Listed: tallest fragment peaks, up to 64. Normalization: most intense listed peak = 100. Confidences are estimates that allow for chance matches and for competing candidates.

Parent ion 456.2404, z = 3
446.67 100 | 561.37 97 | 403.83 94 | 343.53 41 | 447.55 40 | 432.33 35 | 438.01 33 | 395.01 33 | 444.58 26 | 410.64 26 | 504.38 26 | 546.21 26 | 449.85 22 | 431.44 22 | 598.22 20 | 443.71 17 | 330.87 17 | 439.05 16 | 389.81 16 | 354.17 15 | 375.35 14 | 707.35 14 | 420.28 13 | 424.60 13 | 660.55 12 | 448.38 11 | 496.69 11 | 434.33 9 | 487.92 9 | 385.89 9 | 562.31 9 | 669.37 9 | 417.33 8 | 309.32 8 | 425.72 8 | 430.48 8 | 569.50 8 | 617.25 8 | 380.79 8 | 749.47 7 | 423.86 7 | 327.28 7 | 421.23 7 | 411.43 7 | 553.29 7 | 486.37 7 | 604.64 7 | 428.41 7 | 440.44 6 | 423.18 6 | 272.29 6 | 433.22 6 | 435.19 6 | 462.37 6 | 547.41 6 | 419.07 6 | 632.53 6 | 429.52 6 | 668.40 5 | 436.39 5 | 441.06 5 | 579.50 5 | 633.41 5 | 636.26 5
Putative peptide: AHQIEQVGESLR - 99%
Precursor error: -0.5 ppm
Explained intensity: 38%
Backbone bonds with an ion: 5 of 11
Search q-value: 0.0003
Measured neutral mass: 1365.699 Da
Order not shown by the fragments: A1-E5, S10-R12
Peaks accounted for:
561.37 → y5
403.83 → b7²⁺
432.33 → b8²⁺
395.01 → y7²⁺
504.38 → y4
330.87 → y6²⁺
354.17 → b6²⁺
375.35 → y3
707.35 → b6
660.55 → y6
496.69 → b9²⁺
487.92 → b9-H2O²⁺
562.31 → y5 isotope
309.32 → a3
486.37 → y4-H2O
579.50 → b5

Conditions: Proteins were proteolysed with trypsin. The fragment scans are low resolution (about ±0.5 m/z).